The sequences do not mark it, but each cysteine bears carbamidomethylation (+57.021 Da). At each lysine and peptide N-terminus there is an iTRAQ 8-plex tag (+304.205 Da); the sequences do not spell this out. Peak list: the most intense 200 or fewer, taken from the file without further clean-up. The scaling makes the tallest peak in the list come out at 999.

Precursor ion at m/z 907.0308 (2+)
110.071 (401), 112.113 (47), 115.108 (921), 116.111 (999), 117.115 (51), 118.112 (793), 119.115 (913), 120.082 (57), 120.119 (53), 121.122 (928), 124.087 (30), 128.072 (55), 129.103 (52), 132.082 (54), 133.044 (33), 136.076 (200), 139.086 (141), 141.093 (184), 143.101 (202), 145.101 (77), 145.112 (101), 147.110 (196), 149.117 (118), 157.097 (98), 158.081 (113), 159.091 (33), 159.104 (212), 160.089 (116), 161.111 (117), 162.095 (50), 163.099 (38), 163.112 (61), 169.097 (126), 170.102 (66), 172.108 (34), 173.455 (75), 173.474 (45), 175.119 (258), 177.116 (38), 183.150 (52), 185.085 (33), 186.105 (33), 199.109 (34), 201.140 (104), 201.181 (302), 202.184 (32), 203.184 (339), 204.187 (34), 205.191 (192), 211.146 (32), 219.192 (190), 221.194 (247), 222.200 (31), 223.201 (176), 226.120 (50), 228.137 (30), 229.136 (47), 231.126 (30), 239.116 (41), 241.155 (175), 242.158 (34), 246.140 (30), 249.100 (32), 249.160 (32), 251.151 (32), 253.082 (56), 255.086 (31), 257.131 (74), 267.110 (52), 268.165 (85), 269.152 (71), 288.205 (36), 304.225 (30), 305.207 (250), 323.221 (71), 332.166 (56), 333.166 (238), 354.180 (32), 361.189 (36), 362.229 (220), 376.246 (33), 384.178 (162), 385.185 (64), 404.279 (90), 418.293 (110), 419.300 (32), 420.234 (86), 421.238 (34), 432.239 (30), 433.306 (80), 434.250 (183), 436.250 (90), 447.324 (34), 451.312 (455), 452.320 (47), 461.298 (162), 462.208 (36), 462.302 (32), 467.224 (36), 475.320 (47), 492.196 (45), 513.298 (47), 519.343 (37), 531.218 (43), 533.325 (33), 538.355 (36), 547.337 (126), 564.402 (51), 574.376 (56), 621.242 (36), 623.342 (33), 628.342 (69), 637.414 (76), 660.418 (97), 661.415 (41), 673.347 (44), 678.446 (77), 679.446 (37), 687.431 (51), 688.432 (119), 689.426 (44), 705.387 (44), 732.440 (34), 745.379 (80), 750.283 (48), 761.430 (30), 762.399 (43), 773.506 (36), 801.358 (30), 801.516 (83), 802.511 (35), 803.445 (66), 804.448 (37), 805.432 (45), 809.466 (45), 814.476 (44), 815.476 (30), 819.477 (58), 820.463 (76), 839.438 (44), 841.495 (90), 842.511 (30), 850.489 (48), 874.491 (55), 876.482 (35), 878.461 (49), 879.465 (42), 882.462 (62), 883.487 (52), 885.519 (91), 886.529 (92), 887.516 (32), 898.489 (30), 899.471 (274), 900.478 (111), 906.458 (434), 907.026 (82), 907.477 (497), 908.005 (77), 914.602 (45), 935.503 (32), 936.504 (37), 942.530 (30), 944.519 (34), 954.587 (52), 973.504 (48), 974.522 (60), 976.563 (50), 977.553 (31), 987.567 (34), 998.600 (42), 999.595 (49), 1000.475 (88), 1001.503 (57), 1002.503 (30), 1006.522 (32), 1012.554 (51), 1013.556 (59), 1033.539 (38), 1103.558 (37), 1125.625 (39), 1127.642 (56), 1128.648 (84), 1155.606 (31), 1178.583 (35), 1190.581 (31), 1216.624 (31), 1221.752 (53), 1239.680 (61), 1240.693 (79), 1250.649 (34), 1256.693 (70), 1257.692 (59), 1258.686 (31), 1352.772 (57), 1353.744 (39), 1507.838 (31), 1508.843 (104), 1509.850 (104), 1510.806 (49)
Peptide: GVINIIPGSGGIAGQR, strong, 90%
Modified residues: only the fixed ones | Molecular formula: C72[13C]7H137N24[15N]O23 | Theoretical neutral mass: 1812.0524 Da | Cleavages seen: 7 of 15 | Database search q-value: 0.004 | Stretches of unproven order: P7-Q15
Marked peaks: 115.108 reporter ion | 116.111 reporter ion | 117.115 reporter ion | 118.112 reporter ion | 119.115 reporter ion | 120.119 reporter ion | 121.122 reporter ion | 175.119 y1 | 362.229 b1 | 433.306 a2 | 461.298 b2 | 462.302 b2 isotope | 688.432 b4 | 801.516 b5 | 899.471 y10 | 900.478 y10 isotope | 914.602 b6 | 1012.554 y11 | 1013.556 y11 isotope | 1125.625 y12 | 1239.680 y13 | 1240.693 y13 isotope | 1352.772 y14

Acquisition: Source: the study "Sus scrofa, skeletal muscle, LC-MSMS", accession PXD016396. The sample derives from Sus scrofa domesticus. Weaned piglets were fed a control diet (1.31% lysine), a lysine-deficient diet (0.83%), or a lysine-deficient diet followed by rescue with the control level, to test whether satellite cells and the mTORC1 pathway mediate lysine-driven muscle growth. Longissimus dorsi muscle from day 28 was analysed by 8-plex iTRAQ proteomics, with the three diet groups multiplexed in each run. The sample: run type: fraction series; strain: Duroc x Landrace x Large White crossbred; material: longissimus dorsi skeletal muscle; multiplexed diets: control (1.31% lysine), lysine deficiency (0.83% lysine), lysine rescue, pooled reference; fraction: 14. The enzyme used for digestion was trypsin. The peptide ions were fragmented by HCD; the mass spectrometer was Orbitrap Fusion.